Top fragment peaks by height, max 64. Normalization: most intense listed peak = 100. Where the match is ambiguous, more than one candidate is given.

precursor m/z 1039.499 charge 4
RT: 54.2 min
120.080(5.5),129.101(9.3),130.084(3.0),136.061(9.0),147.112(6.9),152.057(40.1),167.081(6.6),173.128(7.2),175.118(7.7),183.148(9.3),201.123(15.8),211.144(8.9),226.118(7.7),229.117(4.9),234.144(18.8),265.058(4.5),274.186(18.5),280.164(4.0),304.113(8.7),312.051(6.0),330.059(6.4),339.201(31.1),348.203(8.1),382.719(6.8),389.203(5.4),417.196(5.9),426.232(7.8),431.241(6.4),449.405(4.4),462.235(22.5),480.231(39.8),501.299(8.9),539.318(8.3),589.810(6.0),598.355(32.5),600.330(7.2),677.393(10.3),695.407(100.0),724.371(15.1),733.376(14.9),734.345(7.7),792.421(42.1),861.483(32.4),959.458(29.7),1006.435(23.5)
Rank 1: VTPLQSPIDKPSDSLSIGNGDNSQQISNSDTPS[Phospho]PPPGLSK
Est. probability: 0.90
Modified residues: phosphorylation on S33
Formula: C172H281N48O69P
Calculated mass: 4153.9693 Da
Matched intensity: 66%
Bond coverage: 9 of 39
Stretches of unproven order: V1-T2, P3-Q5, S6-S14, L15-T31, P32-S33, P36-L38
What each peak is:
  129.101 y1-H2O+
  130.084 y1-NH3+
  147.112 y1+
  173.128 a2+
  183.148 int. PL-CO
  201.123 b2+
  211.144 int. PL
  229.117 int. ID
  234.144 y2+
  265.058 int. PS[Phospho]
  280.164 b3-H2O+
  304.113 int. SDT
  339.201 y7-H2O++
  348.203 y7++
  382.719 y8-H3PO4++
  426.232 int. PLQS
  431.241 y9-H3PO4++
  480.231 y9++
  501.299 y5+
  539.318 b5+
  598.355 y6+
  677.393 y7-H2O+
  695.407 y7+
  724.371 b14-H2O++
  733.376 b14++
  861.483 y9-H3PO4+
  959.458 y9+

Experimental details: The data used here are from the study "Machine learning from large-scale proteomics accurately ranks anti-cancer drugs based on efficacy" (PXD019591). Derived from Homo sapiens. Sample conditions: material: cancer cell line. The digestion used trypsin. Instrument | Q Exactive Plus.